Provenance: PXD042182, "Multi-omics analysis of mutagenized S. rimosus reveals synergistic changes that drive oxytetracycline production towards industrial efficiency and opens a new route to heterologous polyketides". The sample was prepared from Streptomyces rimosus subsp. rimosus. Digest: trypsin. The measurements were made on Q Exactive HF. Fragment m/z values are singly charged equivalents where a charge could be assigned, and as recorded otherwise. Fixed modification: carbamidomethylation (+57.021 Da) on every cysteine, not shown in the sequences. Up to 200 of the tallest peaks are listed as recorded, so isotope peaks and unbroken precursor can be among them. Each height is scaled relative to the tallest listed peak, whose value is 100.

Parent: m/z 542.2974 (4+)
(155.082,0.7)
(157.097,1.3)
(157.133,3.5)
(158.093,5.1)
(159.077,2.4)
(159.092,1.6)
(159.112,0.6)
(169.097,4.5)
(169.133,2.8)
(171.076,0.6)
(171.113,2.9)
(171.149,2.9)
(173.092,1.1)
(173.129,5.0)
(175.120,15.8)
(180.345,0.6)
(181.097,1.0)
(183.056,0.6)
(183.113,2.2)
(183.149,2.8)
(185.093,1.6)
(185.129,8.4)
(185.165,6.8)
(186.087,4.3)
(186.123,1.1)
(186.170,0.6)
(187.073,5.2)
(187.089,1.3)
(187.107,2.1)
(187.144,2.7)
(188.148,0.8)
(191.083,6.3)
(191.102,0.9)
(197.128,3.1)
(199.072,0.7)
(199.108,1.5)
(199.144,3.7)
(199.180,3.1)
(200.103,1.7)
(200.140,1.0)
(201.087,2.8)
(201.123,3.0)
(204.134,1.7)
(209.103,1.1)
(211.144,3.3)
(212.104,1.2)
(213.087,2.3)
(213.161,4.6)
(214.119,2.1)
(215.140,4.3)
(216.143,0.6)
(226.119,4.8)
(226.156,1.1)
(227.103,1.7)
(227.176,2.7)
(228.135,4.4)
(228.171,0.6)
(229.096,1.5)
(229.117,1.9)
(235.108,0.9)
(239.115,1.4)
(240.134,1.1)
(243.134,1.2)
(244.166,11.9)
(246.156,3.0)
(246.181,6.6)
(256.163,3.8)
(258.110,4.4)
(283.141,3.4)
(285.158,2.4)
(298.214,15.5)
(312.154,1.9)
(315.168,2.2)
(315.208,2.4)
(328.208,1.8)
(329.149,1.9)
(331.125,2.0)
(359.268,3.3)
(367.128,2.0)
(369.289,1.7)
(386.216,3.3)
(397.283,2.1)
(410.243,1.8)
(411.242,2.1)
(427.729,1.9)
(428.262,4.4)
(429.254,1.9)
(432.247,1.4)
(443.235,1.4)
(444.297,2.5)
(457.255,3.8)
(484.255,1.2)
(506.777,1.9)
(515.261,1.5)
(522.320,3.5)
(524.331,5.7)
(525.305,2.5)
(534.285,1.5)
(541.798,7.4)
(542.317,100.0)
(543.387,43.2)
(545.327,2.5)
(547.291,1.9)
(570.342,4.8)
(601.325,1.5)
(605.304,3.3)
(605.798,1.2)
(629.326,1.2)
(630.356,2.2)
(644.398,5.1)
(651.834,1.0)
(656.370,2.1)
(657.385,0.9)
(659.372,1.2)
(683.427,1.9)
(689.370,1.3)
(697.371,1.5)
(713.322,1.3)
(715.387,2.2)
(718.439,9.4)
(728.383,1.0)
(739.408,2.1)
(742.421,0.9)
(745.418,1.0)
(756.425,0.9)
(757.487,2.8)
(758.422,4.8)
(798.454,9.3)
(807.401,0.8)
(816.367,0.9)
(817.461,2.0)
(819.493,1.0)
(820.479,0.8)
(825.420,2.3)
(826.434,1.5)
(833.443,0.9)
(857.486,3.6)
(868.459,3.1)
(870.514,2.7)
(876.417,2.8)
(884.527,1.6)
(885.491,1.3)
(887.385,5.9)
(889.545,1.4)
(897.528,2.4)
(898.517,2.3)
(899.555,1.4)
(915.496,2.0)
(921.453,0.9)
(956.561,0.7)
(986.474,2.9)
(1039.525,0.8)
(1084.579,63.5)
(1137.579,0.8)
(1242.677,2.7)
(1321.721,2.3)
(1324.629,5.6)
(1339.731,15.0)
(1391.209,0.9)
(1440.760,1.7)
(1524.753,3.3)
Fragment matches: 175.120 [y1]; 1339.731 [y13]; 718.439 [y6]; 158.093 [y1-NH3]; 199.144 [b2]; 522.320 [y4]; 868.459 [y17-H2O++]; 171.149 [a2]; 1242.677 [y12]; 1321.721 [y13-H2O]; 410.243 [y7++]; 728.383 [b7]; 819.493 [y7]
Suggested sequence: VVLTDAEVPAGGTHTPVPHLR
How sure: probable, 90%
Close rivals: none found
Modifications: none; Molecular formula: C96H156N28O29; Calculated monoisotopic mass: 2165.1593 Da; Share of listed intensity explained: 10%; Bond coverage: 8 of 20; Protein's organism: Streptomyces rimosus; Observed mass: 2165.160 Da; Order taken from the database: L3-E7, A10-H14, P16-V17, P18-L20